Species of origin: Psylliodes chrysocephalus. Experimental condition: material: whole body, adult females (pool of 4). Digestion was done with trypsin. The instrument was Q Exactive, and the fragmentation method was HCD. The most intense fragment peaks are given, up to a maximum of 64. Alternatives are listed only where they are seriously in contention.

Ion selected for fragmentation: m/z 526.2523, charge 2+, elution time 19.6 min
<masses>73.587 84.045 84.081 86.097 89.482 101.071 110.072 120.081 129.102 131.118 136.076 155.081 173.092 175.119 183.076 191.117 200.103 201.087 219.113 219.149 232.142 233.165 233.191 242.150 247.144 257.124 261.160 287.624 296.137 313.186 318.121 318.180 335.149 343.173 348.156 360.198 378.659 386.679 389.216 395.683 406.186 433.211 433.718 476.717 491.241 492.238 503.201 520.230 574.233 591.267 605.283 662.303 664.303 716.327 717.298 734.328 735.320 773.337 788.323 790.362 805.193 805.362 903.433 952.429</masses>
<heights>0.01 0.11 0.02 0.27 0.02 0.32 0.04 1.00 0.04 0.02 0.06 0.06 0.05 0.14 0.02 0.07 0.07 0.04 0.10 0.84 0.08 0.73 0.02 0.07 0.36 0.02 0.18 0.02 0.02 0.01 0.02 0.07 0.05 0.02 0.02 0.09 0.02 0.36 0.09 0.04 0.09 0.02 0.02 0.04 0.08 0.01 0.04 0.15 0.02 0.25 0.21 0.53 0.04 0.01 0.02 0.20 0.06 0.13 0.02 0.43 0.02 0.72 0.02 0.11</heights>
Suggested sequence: VFAENMQGR
Probability correct: 99%
Bonds covered: 8 of 8; Protein match: non-specific serine/threonine protein kinase (PSYICH_LOCUS4557, A0A9P0CR31); Species: Psylliodes chrysocephalus; Measured neutral mass: 1050.490 Da; Order not fixed by the main ion series: none
Annotated peaks: 120.08 is immonium F, 219.15 is a2, 805.36 is y7, 247.14 is b2, 101.07 is immonium Q, 605.28 is y5, 734.33 is y6, 175.12 is y1, 952.43 is y8, 84.05 is immonium E-H2O, 219.11 is internal-FA, 360.20 is y3, 491.24 is y4, 232.14 is y2, 318.18 is b3, 191.12 is internal-FA-CO, 173.09 is internal-AE-CO, 201.09 is internal-AE, 476.72 is y8++, 183.08 is internal-AE-H2O, 343.17 is y3-NH3, 788.32 is y7-NH3, 717.30 is y6-NH3, 348.16 is internal-FAE, 716.33 is y6-H2O
Likely co-fragmented peptide: FLQAANAC[Carbamidomethyl]R/2 at m/z 525.76, with 261.16 is b2, 335.15 is y2, 389.22 is b3, 406.19 is y3, 520.23 is y4, 591.27 is y5, 662.30 is y6, 790.36 is y7